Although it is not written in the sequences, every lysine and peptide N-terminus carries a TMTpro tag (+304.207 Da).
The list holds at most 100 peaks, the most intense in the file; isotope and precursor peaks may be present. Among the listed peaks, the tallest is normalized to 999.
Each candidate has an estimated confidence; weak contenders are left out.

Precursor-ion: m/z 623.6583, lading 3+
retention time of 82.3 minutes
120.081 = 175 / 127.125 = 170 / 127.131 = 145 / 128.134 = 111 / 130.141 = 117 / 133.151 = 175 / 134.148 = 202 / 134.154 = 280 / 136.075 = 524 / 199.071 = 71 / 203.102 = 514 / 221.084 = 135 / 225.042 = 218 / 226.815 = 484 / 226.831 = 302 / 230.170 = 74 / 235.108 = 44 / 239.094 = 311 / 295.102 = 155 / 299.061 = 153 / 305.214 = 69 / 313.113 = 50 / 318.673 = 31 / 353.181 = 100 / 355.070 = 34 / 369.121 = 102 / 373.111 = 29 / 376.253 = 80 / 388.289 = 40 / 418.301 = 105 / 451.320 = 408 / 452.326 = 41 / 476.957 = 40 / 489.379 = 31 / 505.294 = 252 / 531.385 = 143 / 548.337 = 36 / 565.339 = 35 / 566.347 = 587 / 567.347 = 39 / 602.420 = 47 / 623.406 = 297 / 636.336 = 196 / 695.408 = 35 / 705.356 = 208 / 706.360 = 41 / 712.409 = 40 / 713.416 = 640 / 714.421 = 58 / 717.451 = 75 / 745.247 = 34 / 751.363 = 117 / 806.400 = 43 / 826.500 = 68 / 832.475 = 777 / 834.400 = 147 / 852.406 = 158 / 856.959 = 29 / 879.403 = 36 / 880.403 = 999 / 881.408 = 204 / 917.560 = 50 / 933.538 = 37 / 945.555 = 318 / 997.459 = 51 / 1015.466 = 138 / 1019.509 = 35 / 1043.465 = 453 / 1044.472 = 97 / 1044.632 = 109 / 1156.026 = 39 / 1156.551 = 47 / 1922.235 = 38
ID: AEMS[+27.9949]EYLFDK
Confidence: 75%
Assignments: 880.403 (b5), 713.416 (y3), 566.347 (y2), 136.075 (immonium Y), 1043.465 (b6), 451.320 (y1), 134.154 (reporter), 505.294 (b2), 881.408 (b5 13C), 134.148 (reporter), 636.336 (b3), 120.081 (immonium F), 133.151 (reporter), 127.125 (reporter), 852.406 (a5), 127.131 (reporter), 1015.466 (a6), 130.141 (reporter), 751.363 (b4), 128.134 (reporter), 1044.472 (b6 13C), 376.253 (b1), 305.214 (cleaved tag), 826.500 (y4), 714.421 (y3 13C), 1156.551 (b7), 452.326 (y1 13C), 567.347 (y2 13C), 548.337 (y2-H2O), 695.408 (y3-H2O)

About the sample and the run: Proteins were subjected to digestion with trypsin. Data acquired on Orbitrap Fusion Lumos.